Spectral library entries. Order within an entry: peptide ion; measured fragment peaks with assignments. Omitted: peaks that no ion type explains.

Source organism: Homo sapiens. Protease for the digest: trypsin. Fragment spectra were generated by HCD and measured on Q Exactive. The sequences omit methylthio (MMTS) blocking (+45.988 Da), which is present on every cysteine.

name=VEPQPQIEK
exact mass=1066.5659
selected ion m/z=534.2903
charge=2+
mass	Relative	label
839.462	20	y7
725.383	9	y6-NH3
724.397	4	y6-H2O
614.350	100	y5
564.313	4	PQPQI internal
517.296	4	y4
468.245	16	PQIE internal
451.228	6	PQPQ internal
420.233	22	y7^2
411.720	5	y7-NH3^2
389.239	14	y3
339.202	19	PQI internal
307.682	2	y5^2
276.155	4	y2
258.144	4	y2-H2O
229.118	24	b2
226.118	79	PQ internal
201.123	61	a2
198.123	22	PQ-CO internal
147.113	8	y1
130.086	4	y1-NH3
129.102	9	y1-H2O
102.055	15	imm(E)
101.071	5	imm(Q)
86.097	5	imm(L/I)
84.081	6	imm(K-NH3)
84.045	5	imm(E-H2O)
//
Probability correct: 99%

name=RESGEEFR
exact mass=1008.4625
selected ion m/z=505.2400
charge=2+
mass	Relative	label
724.325	9	y6
688.290	21	b6
660.295	12	a6
559.246	13	b5
496.728	24	p-NH3^2
418.671	100	y7-NH3^2
353.665	8	y6-H2O^2
322.188	36	y2
175.119	27	y1
158.092	11	y1-NH3
120.081	17	imm(F)
112.087	12	imm(R-NH3)
//
Probability correct: 99%